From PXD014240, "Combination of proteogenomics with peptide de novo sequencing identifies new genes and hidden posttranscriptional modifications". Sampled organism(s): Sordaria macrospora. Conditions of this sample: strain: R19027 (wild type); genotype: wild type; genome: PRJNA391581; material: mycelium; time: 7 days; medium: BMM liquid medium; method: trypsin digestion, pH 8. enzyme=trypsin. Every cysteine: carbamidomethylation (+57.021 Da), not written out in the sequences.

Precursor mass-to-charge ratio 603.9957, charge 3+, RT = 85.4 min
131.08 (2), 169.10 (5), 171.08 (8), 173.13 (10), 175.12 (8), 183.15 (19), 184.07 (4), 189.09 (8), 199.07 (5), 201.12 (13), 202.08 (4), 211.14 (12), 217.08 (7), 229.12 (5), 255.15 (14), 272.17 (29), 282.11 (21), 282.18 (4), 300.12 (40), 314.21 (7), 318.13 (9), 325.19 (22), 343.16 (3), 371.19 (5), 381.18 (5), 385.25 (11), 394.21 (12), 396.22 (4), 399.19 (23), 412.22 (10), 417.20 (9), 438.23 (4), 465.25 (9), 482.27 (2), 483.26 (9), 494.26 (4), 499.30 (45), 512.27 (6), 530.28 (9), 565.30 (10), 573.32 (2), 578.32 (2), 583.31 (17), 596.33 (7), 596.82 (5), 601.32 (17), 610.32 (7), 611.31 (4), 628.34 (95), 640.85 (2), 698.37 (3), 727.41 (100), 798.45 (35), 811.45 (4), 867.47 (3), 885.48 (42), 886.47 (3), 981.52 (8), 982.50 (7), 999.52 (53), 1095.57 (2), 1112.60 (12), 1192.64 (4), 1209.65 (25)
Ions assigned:
  175.12 y1+
  272.17 y2+
  385.25 y3+
  499.30 y4+
  628.34 y5+
  727.41 y6+
  798.45 y7+
  885.48 y8+
  999.52 y9+
  1112.60 y10+
  1209.65 y11+
  640.85 y12++
  217.08 b2+
  318.13 b3+
  417.20 b4+
  530.28 b5+
  601.32 b6+
  698.37 b7+
  811.45 b8+
  255.15 y2-NH3+
  482.27 y4-NH3+
  610.32 y5-H2O+
  611.31 y5-NH3+
  867.47 y8-H2O+
  981.52 y9-H2O+
  982.50 y9-NH3+
  1192.64 y11-NH3+
  596.33 y11-H2O++
  596.82 y11-NH3++
  199.07 b2-H2O+
  300.12 b3-H2O+
  399.19 b4-H2O+
  512.27 b5-H2O+
  583.31 b6-H2O+
  189.09 a2+
  573.32 a6+
  169.10 int AP
  173.13 int TV-CO
  183.15 int PL-CO
  184.07 int NS-H2O
  201.12 int TV
  202.08 int NS
  211.14 int PL
  229.12 int VE
  282.18 int LAP
  314.21 int TVL
  325.19 int PLN
  343.16 int VEN
  396.22 int APLN
  412.22 int PLNS
  483.26 int PLNSA
ID: N(deam)TTVLAPLNSAVENLPR
How sure: near certain
Mods: deamidation on N1 | Calculated monoisotopic mass: 1808.9632 Da | Precursor error: +1.1 ppm | Bonds covered: 15 of 16 | Protein: FAS1 domain-containing protein (SMACR_05783, A0A8S8ZEW8) | Residues: 115-131 | Stretches of unproven order: N1-T2